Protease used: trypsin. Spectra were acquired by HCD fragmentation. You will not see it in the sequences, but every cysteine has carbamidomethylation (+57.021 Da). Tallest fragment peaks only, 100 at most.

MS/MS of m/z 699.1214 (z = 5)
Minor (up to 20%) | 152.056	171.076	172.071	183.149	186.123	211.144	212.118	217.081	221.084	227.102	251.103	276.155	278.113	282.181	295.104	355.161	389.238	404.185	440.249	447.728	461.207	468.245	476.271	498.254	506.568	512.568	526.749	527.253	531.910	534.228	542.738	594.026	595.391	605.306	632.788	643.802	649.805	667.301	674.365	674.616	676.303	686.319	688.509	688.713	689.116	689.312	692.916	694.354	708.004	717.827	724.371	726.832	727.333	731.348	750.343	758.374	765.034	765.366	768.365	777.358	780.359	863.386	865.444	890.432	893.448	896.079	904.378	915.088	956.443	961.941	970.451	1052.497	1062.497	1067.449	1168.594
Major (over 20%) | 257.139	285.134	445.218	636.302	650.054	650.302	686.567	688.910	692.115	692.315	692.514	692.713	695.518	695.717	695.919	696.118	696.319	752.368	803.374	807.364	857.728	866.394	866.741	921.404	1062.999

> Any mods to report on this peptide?
No, none to report.

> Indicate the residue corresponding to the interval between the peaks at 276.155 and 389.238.
Difference 113.083, in line with leucine or isoleucine (L/I) (residue mass 113.084).

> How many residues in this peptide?
32 amino acid residues.

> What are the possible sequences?
HFPEAGIHYPDSTTGDGKPLATDYNGNCSLEK
Match probability: 0.99
Runners-up: none

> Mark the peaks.
int NG 172.071, int PL-CO 183.149, int GK 186.123, int PL 211.144, int TD 217.081, int PE 227.102, a(2) 257.139, y(2) 276.155, int YN 278.113, int PLA 282.181, b(2) 285.134, int PEAG 355.161, y(3) 389.238, y(7)^2+ 404.185, b(8)^2+ 445.218, y(8)^2+ 461.207, int PEAGI 468.245, y(4) 476.271, int PLATD 498.254, b(9)^2+ 526.749, b(9)^2+ M+1 527.253, y(9)-NH3^2+ 534.228, y(9)^2+ 542.738, int PEAGIH 605.306, b(11)^2+ 632.788, y(5) 636.302, b(12)-H2O^2+ 667.301, b(12)^2+ 676.303, precursor-H2O^5+ 695.518, precursor-NH3^5+ 695.717, precursor-NH3^5+ M+1 695.919, precursor-NH3^5+ M+2 696.118, precursor-NH3^5+ M+3 696.319, b(13)-H2O^2+ 717.827, a(7) 724.371, b(13)^2+ 726.832, b(13)^2+ M+1 727.333, b(21)^3+ 731.348, y(6) 750.343, b(7) 752.368, b(22)^3+ 765.034, b(22)^3+ M+1 765.366, b(14)^2+ 777.358, b(23)^3+ 803.374, y(7) 807.364, b(24)^3+ 857.728, y(8)-NH3 904.378, y(8) 921.404, b(9) 1052.497, y(9)-NH3 1067.449

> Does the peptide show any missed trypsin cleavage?
Zero missed sites.

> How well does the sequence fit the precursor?
With a calculated m/z of 699.1220, the error comes to -0.8 ppm.

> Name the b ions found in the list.
b2, b7, b8, b9, b11, b12, b13, b14, b21, b22, b23 and b24.